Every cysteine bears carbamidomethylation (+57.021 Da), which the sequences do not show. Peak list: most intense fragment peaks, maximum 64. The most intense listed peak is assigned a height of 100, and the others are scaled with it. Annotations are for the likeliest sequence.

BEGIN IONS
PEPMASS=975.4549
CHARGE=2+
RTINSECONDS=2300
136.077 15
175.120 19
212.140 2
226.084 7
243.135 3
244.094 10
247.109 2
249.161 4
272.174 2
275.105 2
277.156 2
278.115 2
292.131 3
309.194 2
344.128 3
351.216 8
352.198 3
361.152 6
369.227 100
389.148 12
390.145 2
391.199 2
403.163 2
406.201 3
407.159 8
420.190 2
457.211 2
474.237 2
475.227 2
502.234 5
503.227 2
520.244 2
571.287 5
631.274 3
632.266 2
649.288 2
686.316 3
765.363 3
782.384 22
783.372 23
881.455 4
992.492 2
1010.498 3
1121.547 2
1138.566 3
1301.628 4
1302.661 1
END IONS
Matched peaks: 175.120: y1 +R, 272.174: y2 +P, 369.227: y3 +P, 571.287: y5 +SD, 782.384: y7 +PN, 881.455: y8 +V, 1010.498: y9 +Q[Deamidated], 1138.566: y10 +Q, 1301.628: y11 +Y, 244.094: b2 +EN, 407.159: b3 +Y, 520.244: b4 +L, 649.288: b5 +E, 351.216: y3-H2O, 352.198: y3-NH3, 765.363: y7-NH3, 992.492: y9-H2O, 226.084: b2-H2O, 389.148: b3-H2O, 502.234: b4-H2O, 631.274: b5-H2O, 632.266: b5-NH3, 243.135: LE internal, 249.161: YL-CO internal, 277.156: YL internal, 278.115: NY internal, 292.131: YQ internal, 391.199: NYL internal, 406.201: YLE internal, 136.077: Y immonium
Shortlist:
* ENYLEYQQ[Deamidated]VPNSDPPR	0.65
* ENYLEYQQVPN[Deamidated]SDPPR	0.35
Taxon: Homo sapiens
Neutral mass: 1948.895 Da

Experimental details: Derived from Homo sapiens. Cleaved with trypsin. The peptide ions were fragmented by HCD.